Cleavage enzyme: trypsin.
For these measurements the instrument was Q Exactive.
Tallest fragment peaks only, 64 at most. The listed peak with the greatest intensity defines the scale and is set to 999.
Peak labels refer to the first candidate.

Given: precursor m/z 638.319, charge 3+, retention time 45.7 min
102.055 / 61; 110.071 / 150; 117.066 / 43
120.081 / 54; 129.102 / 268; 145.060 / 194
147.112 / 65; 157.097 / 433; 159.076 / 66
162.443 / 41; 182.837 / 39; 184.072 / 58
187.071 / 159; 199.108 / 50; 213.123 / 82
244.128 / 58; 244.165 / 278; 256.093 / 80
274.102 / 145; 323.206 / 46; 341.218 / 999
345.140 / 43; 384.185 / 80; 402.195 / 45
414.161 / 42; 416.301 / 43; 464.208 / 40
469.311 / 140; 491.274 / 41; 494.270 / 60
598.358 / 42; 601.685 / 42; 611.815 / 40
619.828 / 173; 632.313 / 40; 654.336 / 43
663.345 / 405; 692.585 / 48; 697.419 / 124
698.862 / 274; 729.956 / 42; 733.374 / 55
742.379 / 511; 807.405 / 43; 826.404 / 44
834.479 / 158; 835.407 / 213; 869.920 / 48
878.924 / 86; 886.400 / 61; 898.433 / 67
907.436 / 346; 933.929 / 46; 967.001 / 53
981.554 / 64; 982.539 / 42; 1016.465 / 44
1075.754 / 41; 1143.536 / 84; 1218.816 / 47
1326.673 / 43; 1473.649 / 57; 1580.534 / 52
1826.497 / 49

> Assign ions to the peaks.
- 147.112: y1+ +K
- 244.165: y2+ +P
- 341.218: y3+ +P
- 469.311: y4+ +K
- 598.358: y5+ +E
- 697.419: y6+ +V
- 834.479: y7+ +H
- 981.554: y8+ +F
- 491.274: y8++
- 619.828: y11++ +GEA
- 663.345: y12++ +S
- 698.862: y13++ +A
- 742.379: y14++ +S
- 878.924: y17++ +SGE
- 907.436: y18++ +G
- 157.097: b2+ +VG
- 244.128: b3+ +S
- 323.206: y3-H2O+
- 654.336: y12-H2O++
- 733.374: y14-H2O++
- 869.920: y17-H2O++
- 898.433: y18-H2O++
- 129.102: a2+
- 632.313: parent-H2O+++
- 117.066: int. GS-CO
- 145.060: int. GS
- 159.076: int. SA
- 187.071: int. GE
- 256.093: int. SGE-H2O
- 274.102: int. SGE
- 345.140: int. GESA
- 494.270: int. HVEK
- 102.055: imm(E)
- 110.071: imm(H)
- 120.081: imm(F)

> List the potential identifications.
{"VGSGESASGEAFHVEKPPK": 0.99}